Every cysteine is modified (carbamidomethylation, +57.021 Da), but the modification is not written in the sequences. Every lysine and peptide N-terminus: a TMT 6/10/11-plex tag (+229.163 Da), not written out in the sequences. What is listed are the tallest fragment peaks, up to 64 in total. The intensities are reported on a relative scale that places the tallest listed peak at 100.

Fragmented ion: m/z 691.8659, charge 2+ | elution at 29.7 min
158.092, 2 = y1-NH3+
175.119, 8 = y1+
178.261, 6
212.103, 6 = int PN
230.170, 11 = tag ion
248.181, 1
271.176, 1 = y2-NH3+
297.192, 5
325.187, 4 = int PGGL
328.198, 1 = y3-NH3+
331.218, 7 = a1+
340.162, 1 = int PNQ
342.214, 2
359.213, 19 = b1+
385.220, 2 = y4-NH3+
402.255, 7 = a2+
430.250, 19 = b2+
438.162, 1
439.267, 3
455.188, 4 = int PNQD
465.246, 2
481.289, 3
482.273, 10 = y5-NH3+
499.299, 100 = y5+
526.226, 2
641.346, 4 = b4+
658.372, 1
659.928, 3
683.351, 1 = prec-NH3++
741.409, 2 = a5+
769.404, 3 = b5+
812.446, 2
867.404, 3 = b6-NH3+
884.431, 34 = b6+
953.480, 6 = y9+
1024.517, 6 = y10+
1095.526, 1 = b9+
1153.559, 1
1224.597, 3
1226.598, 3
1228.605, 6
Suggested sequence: EAPNQDPGGLR
Confidence: 0.99
Mods: only the fixed ones | Chemical formula: C55[13C]4H96N17[15N]O20 | Calculated monoisotopic mass: 1381.7153 Da | Mass error: +1.4 ppm | Explained intensity: 86% | Backbone bonds with an ion: 7 of 10 | Neutral mass: 1381.717 Da

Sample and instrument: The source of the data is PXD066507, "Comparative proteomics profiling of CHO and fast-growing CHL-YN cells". Material from Cricetulus griseus was analysed. Sample conditions: tmt channels: CHO-K1-IgG cells, CHL-YN-IgG cells, lung tissue (triplicates); fraction: 23. Protein cleavage by trypsin. Fragmentation was carried out by HCD, with Orbitrap Fusion Lumos as the instrument.